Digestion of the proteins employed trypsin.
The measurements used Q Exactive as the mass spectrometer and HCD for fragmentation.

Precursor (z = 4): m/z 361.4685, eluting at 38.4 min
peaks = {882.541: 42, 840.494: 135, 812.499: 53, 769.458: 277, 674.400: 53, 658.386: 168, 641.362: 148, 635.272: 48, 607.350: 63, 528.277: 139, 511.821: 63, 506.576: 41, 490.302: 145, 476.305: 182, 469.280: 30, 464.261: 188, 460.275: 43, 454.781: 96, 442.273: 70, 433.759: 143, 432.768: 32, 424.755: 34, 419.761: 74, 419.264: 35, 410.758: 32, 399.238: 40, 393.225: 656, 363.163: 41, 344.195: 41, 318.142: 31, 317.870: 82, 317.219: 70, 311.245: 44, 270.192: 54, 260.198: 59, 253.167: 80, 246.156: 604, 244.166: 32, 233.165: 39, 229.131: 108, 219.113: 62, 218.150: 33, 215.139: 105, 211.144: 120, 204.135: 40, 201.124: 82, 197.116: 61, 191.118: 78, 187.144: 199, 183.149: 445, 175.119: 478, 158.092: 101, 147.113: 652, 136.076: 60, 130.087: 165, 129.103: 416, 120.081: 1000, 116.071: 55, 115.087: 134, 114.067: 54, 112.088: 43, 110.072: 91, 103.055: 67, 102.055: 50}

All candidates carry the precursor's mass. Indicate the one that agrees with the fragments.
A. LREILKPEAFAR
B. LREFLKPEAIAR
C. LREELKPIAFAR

(C)

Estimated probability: 0.99
Fragment matches: 102.055: imm. E, 112.088: imm. R-NH3, 120.081: imm. F, 158.092: y1-NH3+, 175.119: y1+, 183.149: int PI-CO, 191.118: b3-H2O++, 197.116: y3++, 211.144: int PI, 219.113: int AF, 229.131: y2-NH3+, 246.156: y2+, 253.167: b2-NH3+, 270.192: b2+, 393.225: y3+, 399.238: b3+, 424.755: b7-H2O++, 433.759: b7++, 464.261: y4+, 490.302: b8++, 528.277: b4+, 641.362: b5+, 674.400: y6+, 769.458: b6+